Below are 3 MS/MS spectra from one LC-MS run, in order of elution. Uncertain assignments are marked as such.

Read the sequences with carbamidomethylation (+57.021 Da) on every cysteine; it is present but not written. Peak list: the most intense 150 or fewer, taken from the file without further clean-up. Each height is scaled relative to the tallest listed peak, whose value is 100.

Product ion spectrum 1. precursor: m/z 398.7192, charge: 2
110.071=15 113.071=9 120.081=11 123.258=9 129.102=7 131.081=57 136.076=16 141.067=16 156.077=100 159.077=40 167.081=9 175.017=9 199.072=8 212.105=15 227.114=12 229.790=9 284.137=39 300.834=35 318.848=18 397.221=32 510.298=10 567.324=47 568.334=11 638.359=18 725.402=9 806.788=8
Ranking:
  ASAGLLGAH, 0.99
Backbone bonds with an ion: 7 of 8 | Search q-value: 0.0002 | Peptide ends: one end was not made by the enzyme
Matched peaks: 110.071 = immonium H, 131.081 = a2+, 141.067 = b2-H2O+, 156.077 = y1+, 159.077 = b2+, 212.105 = b3-H2O+, 227.114 = y2+, 284.137 = y3+, 510.298 = y5+, 567.324 = y6+, 638.359 = y7+, 725.402 = y8+

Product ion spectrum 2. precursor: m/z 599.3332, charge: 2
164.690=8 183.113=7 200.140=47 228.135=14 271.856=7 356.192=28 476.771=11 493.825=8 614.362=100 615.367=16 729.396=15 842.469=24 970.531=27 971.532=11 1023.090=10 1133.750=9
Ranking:
  LNQLRASEPGL, 0.80
Matched peaks: 200.140 = a2+, 228.135 = b2+, 356.192 = b3+, 476.771 = y9-H2O++, 729.396 = y7+, 842.469 = y8+, 970.531 = y9+, 971.532 = y9+ M+1

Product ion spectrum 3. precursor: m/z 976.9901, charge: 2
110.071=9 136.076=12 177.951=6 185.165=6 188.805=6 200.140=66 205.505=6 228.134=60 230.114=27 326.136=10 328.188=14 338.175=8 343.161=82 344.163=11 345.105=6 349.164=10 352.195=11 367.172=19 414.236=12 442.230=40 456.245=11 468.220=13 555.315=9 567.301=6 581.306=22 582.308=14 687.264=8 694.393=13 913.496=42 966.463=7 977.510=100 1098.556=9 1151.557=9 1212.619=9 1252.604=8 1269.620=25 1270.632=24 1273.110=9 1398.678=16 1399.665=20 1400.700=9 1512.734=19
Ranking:
  LNEVVEFRCQPGFVMK, 0.85
Backbone bonds with an ion: 6 of 15 | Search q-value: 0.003 | Peptide ends: one end was not made by the enzyme
Matched peaks: 200.140 = a2+, 228.134 = b2+, 328.188 = internal EVV, 343.161 = internal NEV, 344.163 = internal NEV M+1, 442.230 = internal NEVV, 456.245 = b4+, 555.315 = b5+, 581.306 = y5+, 582.308 = y5+ M+1, 966.463 = y8+, 1252.604 = y10-NH3+, 1269.620 = y10+, 1270.632 = y10+ M+1, 1398.678 = y11+

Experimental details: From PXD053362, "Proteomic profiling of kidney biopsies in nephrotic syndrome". This one is from Homo sapiens. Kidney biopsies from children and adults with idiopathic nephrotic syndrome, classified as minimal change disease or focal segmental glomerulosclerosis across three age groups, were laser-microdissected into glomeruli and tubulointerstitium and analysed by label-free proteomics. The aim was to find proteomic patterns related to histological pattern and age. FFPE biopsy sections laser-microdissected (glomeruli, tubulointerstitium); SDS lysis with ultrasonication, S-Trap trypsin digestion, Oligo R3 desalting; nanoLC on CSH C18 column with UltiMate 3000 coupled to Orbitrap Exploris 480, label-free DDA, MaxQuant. Conditions of this sample: material: laser-microdissected kidney biopsy tissue (FFPE); clinical group: idiopathic nephrotic syndrome. Digest: trypsin. The peptide ions were fragmented by HCD; the mass spectrometer was Orbitrap Exploris 480.